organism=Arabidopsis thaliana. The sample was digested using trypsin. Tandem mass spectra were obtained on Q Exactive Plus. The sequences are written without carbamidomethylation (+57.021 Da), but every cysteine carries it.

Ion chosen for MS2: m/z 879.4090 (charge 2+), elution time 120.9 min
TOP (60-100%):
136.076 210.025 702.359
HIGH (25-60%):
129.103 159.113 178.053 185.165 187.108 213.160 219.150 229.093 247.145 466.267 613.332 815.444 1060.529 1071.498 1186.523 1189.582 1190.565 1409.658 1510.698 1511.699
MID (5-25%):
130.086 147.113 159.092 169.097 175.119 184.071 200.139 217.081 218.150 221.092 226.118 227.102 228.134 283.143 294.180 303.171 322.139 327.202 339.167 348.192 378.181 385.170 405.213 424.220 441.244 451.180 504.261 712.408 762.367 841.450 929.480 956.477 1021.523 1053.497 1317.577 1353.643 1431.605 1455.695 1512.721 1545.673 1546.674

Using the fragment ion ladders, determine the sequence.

The precursor at m/z 879.4090, charge 2+, has a neutral mass of 1756.803 Da.

Here is the y series, read from the C-terminus and starting from water plus a proton (19.018):
y1 147.113: +128.095 = K
y2 218.150: +71.037 = A
y4 466.267: +248.117 = possibly F + T (order not shown)
y5 613.332: +147.065 = F
y6 712.408: +99.076 = V
y7 841.450: +129.042 = E
y8 956.477: +115.027 = D
y9 1071.498: +115.021 = D
y10 1186.523: +115.025 = D
y11 1317.577: +131.054 = M
y12 1431.605: +114.028 = N
From the last y ion to the whole peptide (MH+): 326.21 = a gap (residues unknown)

b series, N-terminal residue first, counted from a proton (1.007):
b2 213.160: +212.153 = possibly L/I + V (order not shown)
b3 327.202: +114.042 = N
b4 441.244: +114.042 = N

Putting the steps together: {212.153}NNMDDDEVF{248.117}AK. This is not a full sequence.

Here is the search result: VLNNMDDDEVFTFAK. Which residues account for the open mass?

- VL: calculated 212.152, observed 212.153
- TF: calculated 248.116, observed 248.117
Its calculated mass is 1756.798 Da, and the precursor gives 1756.803.

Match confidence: 99%
Peaks accounted for: 1186.523 -> y10, 185.165 -> a2, 129.103 -> y1-H2O, 213.160 -> b2, 466.267 -> y4, 1071.498 -> y9, 613.332 -> y5, 1546.674 -> y13 13C, 1317.577 -> y11, 1545.673 -> y13, 327.202 -> b3, 956.477 -> y8, 424.220 -> b4-NH3, 218.150 -> y2, 1431.605 -> y12, 841.450 -> y7, 712.408 -> y6, 441.244 -> b4, 130.086 -> y1-NH3, 348.192 -> y3-NH3, 147.113 -> y1, 1053.497 -> y9-H2O, 200.139 -> y2-H2O